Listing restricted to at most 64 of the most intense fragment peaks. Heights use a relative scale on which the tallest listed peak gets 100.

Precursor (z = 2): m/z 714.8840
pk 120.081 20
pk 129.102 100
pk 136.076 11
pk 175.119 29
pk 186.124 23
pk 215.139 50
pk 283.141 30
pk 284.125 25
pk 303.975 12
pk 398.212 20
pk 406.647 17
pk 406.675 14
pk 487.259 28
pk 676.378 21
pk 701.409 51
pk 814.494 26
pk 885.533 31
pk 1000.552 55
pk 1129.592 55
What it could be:
1. NGKEDAIWNLLR (confidence 0.99)
Modified residues: none
Elemental formula: C63H101N19O19
Precursor error: +0.9 ppm
Matched intensity: 48%
Precursor neutral mass: 1427.753 Da
Specificity: one end was not made by the enzyme
Residues the ladder does not order: N1-K3, W8-L11
Fragment matches:
y1: 175.119
int. GK: 186.124
b3-NH3: 283.141
y5: 701.409
y6: 814.494
y7: 885.533
y8: 1000.552
y9: 1129.592

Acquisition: organism=Homo sapiens. Experimental condition: material: neutrophil extracellular trap proteins (nuclease-released); treatment: PMA (phorbol 12-myristate 13-acetate); dose: 50 nM; time: 4 h stimulation; medium: RPMI 1640 with 2% human AB serum. Proteins were proteolysed with trypsin. Spectra from Q Exactive.